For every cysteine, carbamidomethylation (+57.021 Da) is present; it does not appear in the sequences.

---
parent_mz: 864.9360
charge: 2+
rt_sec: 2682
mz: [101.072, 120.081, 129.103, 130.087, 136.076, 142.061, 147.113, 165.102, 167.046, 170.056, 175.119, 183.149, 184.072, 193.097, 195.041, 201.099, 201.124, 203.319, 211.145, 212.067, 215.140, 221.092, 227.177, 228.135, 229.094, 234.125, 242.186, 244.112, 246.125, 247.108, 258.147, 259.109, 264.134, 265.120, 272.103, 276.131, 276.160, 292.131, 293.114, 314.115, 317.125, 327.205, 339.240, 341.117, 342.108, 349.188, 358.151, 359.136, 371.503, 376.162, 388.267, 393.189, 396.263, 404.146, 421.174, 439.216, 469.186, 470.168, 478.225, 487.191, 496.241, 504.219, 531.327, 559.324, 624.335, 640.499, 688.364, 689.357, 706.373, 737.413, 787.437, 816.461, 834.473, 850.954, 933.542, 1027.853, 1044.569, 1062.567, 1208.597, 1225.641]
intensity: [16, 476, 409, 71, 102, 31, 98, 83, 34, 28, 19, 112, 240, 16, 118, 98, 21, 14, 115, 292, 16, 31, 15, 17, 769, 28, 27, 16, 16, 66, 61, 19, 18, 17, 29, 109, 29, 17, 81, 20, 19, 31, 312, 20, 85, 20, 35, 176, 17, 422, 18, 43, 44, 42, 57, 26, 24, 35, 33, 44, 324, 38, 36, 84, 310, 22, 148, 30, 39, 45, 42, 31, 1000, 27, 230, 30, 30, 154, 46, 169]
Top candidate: NNFQYEVPLKGYEK
Confidence in the match: 99%
Precursor mass error: +3.2 ppm | Intensity explained: 81% | From protein: Glutathione hydrolase proenzyme (ggt, A0A0B7GPJ9) | Neutral mass: 1727.857 Da | Order not shown by the fragments: none
Explained peaks: 834.473 -> y7, 229.094 -> b2, 120.081 -> imm. F, 376.162 -> b3, 129.103 -> y1-H2O, 496.241 -> y4, 339.240 -> internal-PLK, 624.335 -> y5, 212.067 -> b2-NH3, 933.542 -> y8, 359.136 -> b3-NH3, 1225.641 -> y10, 1062.567 -> y9, 688.364 -> internal-PLKGYE, 211.145 -> internal-PL, 183.149 -> internal-PL-CO, 136.076 -> imm. Y, 201.099 -> a2, 147.113 -> y1, 559.324 -> internal-PLKGY, 293.114 -> internal-YE, 130.087 -> y1-NH3, 258.147 -> y2-H2O, 421.174 -> internal-QYE, 737.413 -> y6, 487.191 -> b4-NH3, 396.263 -> internal-PLKG, 504.219 -> b4, 358.151 -> b3-H2O, 478.225 -> y4-H2O, 816.461 -> y7-H2O, 221.092 -> internal-GY, 1044.569 -> y9-H2O, 276.160 -> y2, 242.186 -> internal-LK, 439.216 -> y3, 349.188 -> internal-KGY, 264.134 -> internal-QY-CO, 265.120 -> internal-YE-CO, 292.131 -> internal-QY, 101.072 -> imm. Q, 193.097 -> internal-GY-CO

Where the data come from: Recorded for this sample: material: cell pellet. Protein cleavage by trypsin. Spectra from Q Exactive.